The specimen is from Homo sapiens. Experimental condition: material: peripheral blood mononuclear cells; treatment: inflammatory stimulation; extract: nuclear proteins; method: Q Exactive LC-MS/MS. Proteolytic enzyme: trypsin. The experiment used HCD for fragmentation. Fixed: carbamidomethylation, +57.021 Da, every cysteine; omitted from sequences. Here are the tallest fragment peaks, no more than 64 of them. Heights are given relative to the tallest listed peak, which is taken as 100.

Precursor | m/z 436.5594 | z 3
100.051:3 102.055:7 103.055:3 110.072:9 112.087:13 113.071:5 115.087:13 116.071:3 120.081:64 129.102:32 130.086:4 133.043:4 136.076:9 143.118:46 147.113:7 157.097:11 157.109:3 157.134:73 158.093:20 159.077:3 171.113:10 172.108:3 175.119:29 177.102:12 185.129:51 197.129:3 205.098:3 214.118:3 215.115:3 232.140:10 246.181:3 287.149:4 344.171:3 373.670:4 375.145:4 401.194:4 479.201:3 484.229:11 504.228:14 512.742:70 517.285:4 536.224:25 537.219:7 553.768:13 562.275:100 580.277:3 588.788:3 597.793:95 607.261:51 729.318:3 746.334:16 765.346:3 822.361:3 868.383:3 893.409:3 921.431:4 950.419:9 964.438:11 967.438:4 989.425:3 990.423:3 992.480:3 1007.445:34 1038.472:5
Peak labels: 175.12 y1+ +R | 232.14 y2+ +G | 479.20 y4+ +SC | 536.22 y5+ +G | 607.26 y6+ +A | 484.23 y9++ +GFR | 512.74 y10++ +G | 562.28 y11++ +V | 597.79 y12++ +A | 185.13 b2+ +IA | 157.11 y1-H2O+ | 158.09 y1-NH3+ | 215.12 y2-NH3+ | 375.15 y3-NH3+ | 746.33 y7-NH3+ | 373.67 y7-NH3++ | 893.41 y8-NH3+ | 950.42 y9-NH3+ | 1007.45 y10-NH3+ | 504.23 y10-NH3++ | 553.77 y11-NH3++ | 588.79 y12-H2O++ | 157.13 a2+ | 129.10 VG-CO internal | 143.12 AV-CO internal | 157.10 VG internal | 171.11 AV internal | 177.10 GF-CO internal | 205.10 GF internal | 214.12 VGG internal | 112.09 R-NH3 immonium | 120.08 F immonium | 133.04 C(cam) immonium
Putative IDs:
- IAVGGFRAGSCGR (99%)
PTMs: only the fixed ones
Precursor mass error: -0.1 ppm
Protein's organism: Homo sapiens
Residues whose order the peaks leave open: G5-R7, S10-C11